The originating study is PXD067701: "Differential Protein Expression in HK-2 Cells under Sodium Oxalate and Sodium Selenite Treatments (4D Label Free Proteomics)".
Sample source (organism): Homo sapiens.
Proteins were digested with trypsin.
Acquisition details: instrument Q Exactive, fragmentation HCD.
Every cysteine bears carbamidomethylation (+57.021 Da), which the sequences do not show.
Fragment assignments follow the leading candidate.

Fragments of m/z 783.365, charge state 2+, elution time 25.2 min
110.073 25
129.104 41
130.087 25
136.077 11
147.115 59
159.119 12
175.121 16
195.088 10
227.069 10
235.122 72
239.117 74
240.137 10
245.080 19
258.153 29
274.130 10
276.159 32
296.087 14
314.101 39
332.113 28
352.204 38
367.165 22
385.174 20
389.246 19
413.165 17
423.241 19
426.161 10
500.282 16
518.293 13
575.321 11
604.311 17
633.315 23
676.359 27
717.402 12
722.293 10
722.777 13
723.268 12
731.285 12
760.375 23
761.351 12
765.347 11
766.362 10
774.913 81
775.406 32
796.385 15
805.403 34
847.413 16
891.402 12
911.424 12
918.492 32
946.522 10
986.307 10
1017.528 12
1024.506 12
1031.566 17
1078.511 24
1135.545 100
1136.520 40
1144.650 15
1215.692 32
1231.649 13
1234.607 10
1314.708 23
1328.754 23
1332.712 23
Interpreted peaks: 147.115 -> y(1)+ +K; 676.359 -> y(6)+; 805.403 -> y(7)+ +E; 918.492 -> y(8)+ +L; 1135.545 -> y(10)+ +GC; 1234.607 -> y(11)+ +V; 245.080 -> b(2)+ +ED; 332.113 -> b(3)+ +S; 129.104 -> y(1)-H2O+; 130.087 -> y(1)-NH3+; 227.069 -> b(2)-H2O+; 314.101 -> b(3)-H2O+
Rank 1: EDSVGCLETAEEVK
Probability correct: 98%
Chemical formula: C63H104N16O28S
Theoretical neutral mass: 1564.6927 Da
Matched intensity: 28%
Bond coverage: 7 of 13
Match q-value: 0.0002
Protein's organism: Homo sapiens
Termini: one end was not made by the enzyme
Stretches of unproven order: E1-D2, G5-C6, T9-V13